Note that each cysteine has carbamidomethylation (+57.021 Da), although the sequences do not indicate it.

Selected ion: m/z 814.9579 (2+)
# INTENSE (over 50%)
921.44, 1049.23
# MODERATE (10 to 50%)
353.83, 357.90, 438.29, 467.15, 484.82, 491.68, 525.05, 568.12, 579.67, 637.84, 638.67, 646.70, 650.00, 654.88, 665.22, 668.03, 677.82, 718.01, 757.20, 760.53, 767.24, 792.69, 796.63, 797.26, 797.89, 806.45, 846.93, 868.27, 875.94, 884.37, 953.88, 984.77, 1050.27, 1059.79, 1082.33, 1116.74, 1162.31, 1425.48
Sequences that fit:
- (-17.03)-QIEILKEFGVNSIR | probable
PTMs: cyclisation to pyroglutamate on the N-terminus
Chemical formula: C74H121N19O22
Theoretical neutral mass: 1627.8934 Da
Intensity explained: 28%
Bonds covered: 4 of 13
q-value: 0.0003
Taxon: Akkermansia muciniphila
Fragment assignments:
921.44 y8+
1049.23 y9+
525.05 y9++
1162.31 y10+
353.83 b3+
467.15 b4+

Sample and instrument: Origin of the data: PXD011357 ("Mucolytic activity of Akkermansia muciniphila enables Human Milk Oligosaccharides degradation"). Sample: Akkermansia muciniphila ATCC BAA-835. Sample details: strain: Muc T (ATCC BAA-835); material: cells; genotype: wild type; medium: basal medium with 0.5% purified mucin; time: 15 h. Digestion: trypsin. Instrument used: LTQ Orbitrap. Fragmentation used: CID. Fragment tolerance: 0.5 m/z.